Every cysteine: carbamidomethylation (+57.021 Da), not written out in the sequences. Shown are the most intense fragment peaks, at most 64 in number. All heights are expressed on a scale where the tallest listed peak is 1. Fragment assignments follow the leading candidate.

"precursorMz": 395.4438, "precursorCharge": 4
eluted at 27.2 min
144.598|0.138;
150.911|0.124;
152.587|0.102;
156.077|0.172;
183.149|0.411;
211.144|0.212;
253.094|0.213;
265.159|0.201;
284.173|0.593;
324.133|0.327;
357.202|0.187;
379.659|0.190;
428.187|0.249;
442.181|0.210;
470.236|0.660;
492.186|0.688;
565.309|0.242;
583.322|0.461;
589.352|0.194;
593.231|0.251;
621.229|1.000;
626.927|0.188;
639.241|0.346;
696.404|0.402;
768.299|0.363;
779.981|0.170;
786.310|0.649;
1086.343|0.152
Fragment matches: 284.173 y2, 470.236 y4, 583.322 y5, 696.404 y6, 265.159 y7³⁺, 639.241 b5, 786.310 b6, 442.181 b7²⁺, 565.309 y5-H2O, 492.186 b4-H2O, 621.229 b5-H2O, 768.299 b6-H2O, 183.149 internal PL-CO, 211.144 internal PL, 253.094 internal HD, 324.133 internal ADH
Assignment: EQHDEFPLIADHK (99%)
Backbone bonds with an ion: 6 of 12
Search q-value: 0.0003
From protein: Acetophenone carboxylase delta subunit (apc4, A0A0D8FXP2)
Position in protein: 51-63
Species: Ferrimicrobium acidiphilum
Measured neutral mass: 1577.746 Da
Order taken from the database: E1-E5, A10-D11, H12-K13

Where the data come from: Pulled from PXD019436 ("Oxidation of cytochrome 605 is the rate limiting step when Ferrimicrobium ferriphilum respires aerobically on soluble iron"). In terms of species, the sample is from Ferrimicrobium acidiphilum DSM 19497. Sample details: strain: DSM 19497; material: cells. The digest was prepared with trypsin. Which instrument and fragmentation? Orbitrap Fusion and HCD.